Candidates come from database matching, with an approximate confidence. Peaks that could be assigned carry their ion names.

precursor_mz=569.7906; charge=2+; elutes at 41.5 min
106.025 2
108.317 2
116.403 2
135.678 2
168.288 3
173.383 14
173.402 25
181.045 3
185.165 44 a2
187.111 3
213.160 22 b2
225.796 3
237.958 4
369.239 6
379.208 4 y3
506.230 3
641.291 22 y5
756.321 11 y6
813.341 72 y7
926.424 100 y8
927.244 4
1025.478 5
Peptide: LVIGDMMFGR 0.99
Calculated monoisotopic mass: 1137.5675 Da
Bond coverage: 5 of 9
Protein: Putative methyltransferase YcgJ (ycgJ, A0A0D8FXX4)
Residues: 147-156
Measured neutral mass: 1137.567 Da
Residues the ladder does not order: L1-V2, F8-R10

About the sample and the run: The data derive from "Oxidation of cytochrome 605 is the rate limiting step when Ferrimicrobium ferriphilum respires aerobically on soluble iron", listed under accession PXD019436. Species: Ferrimicrobium acidiphilum DSM 19497. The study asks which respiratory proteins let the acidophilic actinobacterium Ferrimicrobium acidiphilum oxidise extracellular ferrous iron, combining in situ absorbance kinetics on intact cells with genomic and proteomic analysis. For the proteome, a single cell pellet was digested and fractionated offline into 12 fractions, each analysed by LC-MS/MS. Sample details: run type: fraction series; strain: DSM 19497; material: cells; fraction: basic reverse phase fraction 03. Protein cleavage by trypsin. Fragment spectra were generated by HCD and measured on Orbitrap Fusion.